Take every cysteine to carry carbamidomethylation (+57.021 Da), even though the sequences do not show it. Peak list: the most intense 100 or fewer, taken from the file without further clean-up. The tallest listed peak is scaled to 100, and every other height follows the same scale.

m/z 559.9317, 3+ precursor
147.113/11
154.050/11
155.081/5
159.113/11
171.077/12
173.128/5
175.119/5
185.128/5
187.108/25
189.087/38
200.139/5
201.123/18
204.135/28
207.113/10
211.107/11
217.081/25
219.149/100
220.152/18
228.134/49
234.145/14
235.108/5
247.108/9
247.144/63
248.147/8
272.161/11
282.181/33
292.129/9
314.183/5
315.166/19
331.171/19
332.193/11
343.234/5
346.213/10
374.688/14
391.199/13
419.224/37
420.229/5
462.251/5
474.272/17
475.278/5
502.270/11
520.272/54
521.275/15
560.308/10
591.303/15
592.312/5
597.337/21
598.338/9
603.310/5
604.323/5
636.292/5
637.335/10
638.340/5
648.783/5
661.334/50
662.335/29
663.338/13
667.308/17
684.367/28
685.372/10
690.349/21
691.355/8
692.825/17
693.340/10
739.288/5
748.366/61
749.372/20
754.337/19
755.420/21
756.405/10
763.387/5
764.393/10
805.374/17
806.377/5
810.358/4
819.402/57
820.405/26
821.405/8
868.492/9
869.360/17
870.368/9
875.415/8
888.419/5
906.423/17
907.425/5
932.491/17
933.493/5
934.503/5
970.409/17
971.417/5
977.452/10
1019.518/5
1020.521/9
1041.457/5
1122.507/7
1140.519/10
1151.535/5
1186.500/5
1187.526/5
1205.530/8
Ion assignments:
* 147.113 = y(1)
* 204.135 = y(2)
* 332.193 = y(3)
* 419.224 = y(4)
* 520.272 = y(5)
* 667.308 = y(6)
* 754.337 = y(7)
* 869.360 = y(8)
* 970.409 = y(9)
* 1041.457 = y(10)
* 247.144 = b(2)
* 346.213 = b(3)
* 474.272 = b(4)
* 637.335 = b(5)
* 187.108 = y(2)-NH3
* 314.183 = y(3)-H2O
* 315.166 = y(3)-NH3
* 603.310 = y(6)-CH4SO
* 805.374 = y(8)-CH4SO
* 977.452 = y(10)-CH4SO
* 1140.519 = y(11)-CH4SO
* 1186.500 = y(11)-H2O
* 906.423 = b(8)-H2O
* 219.149 = a(2)
* 391.199 = VQY internal
* 220.152 = a(2) 13C
* 248.147 = b(2) 13C
* 420.229 = y(4) 13C
* 475.278 = b(4) 13C
* 521.275 = y(5) 13C
* 638.340 = b(5) 13C
* 806.377 = y(8)-CH4SO 13C
* 870.368 = y(8) 13C
* 907.425 = b(8)-H2O 13C
* 971.417 = y(9) 13C
Leading candidate: FVVQYATDSM[Oxidation]TSQGK [99%]
Modifications: oxidation on M10
Mass error: +1.0 ppm
Matched intensity: 40%
Bonds covered: 13 of 14
Observed mass: 1676.773 Da

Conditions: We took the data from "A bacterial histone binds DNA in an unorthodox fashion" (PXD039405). Recorded for this sample: organism: Bdellovibrio bacteriovorus; material: cells; extract: whole cell extract; method: Q Exactive, HCD, 120 min gradient. Proteins were digested with trypsin. Fragmentation technique: HCD.